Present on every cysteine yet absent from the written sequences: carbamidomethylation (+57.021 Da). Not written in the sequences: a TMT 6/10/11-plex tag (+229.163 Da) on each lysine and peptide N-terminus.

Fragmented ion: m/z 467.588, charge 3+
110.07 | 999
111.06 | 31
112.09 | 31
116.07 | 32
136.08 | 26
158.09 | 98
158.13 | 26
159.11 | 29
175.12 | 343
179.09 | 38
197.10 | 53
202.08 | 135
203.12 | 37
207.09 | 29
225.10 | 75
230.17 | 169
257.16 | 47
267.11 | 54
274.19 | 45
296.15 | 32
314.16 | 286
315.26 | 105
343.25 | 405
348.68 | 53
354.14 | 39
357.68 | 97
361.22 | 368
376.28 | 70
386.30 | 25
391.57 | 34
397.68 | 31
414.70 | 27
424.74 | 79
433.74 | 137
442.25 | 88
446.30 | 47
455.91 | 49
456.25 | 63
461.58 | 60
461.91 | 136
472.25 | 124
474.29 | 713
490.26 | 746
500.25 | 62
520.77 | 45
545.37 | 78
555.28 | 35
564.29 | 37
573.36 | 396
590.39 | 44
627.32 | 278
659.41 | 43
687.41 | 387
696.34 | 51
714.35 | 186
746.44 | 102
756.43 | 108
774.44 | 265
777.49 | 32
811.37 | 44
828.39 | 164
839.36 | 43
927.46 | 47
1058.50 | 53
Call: IMVNSHESVR (prob. 99%)
Calculated monoisotopic mass: 1399.7445 Da | Bond coverage: 9 of 9 | Order not shown by the fragments: none
What each peak is:
y1+ +R	175.12
y2+ +V	274.19
y3+ +S	361.22
y4+ +E	490.26
y5+ +H	627.32
y5++	314.16
y6+ +S	714.35
y6++	357.68
y7+ +N	828.39
y7++	414.70
y8+ +V	927.46
y9+ +M	1058.50
b1+ +I	343.25
b2+ +M	474.29
b3+ +V	573.36
b4+ +N	687.41
b5+ +S	774.44
b6++ +H	456.25
b7++ +E	520.77
b8++ +S	564.29
y1-NH3+	158.09
y2-NH3+	257.16
y4-H2O+	472.25
y6-H2O+	696.34
y6-H2O++	348.68
y7-NH3+	811.37
b5-H2O+	756.43
b8-H2O++	555.28
a1+	315.26
a2+	446.30
a3+	545.37
a4+	659.41
a5+	746.44
p-H2O+++	461.58
p-NH3+++	461.91
SH-CO internal	197.10
SH-H2O internal	207.09
SH internal	225.10
HE internal	267.11
SHE internal	354.14
immonium H	110.07
immonium R-NH3	112.09
intact tag	230.17

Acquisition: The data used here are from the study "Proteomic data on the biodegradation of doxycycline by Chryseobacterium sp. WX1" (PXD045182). Sampled organism(s): Chryseobacterium sp. P567. Sample conditions: strain: WX1; material: cells; time: 24 h; medium: doxycycline degradation medium. Protease: trypsin. The measurements used Orbitrap Exploris 480 as the mass spectrometer and HCD for fragmentation.